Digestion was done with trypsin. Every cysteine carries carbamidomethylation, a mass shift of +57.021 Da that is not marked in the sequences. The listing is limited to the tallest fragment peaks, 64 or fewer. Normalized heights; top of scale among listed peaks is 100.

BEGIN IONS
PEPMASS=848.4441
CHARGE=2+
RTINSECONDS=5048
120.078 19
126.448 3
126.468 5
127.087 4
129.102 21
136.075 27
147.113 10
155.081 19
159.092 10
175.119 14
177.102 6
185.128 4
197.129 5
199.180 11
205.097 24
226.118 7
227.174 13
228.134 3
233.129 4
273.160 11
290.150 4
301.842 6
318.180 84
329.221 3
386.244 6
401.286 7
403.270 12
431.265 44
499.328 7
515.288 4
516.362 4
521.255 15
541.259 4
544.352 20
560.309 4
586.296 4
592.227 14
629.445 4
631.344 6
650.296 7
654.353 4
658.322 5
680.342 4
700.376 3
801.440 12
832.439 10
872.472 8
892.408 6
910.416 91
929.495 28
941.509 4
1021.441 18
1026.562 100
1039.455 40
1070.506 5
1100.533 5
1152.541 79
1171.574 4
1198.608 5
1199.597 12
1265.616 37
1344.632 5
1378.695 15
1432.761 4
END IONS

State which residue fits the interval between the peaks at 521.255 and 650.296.
The spacing of 129.041 matches glutamate (E), whose residue mass is 129.043.

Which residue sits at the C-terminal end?
It is lysine (K).

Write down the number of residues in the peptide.
Length: 15 residues.

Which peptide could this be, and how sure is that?
GFLLILEPYESDTAK
Reliability: very high
Runners-up: none found

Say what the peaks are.
910.416	y8+
318.180	b3+
1152.541	y10+
431.265	b4+
1039.455	y9+
1265.616	y11+
136.075	immonium Y
205.097	b2+
129.102	y1-H2O+
544.352	b5+
1021.441	y9-H2O+
521.255	y5+
1378.695	y12+
592.227	internal PYESD
227.174	internal LL
403.270	a4+
199.180	internal LL-CO
147.113	y1+
650.296	y6+
892.408	y8-H2O+
177.102	a2+

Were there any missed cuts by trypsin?
Zero missed sites.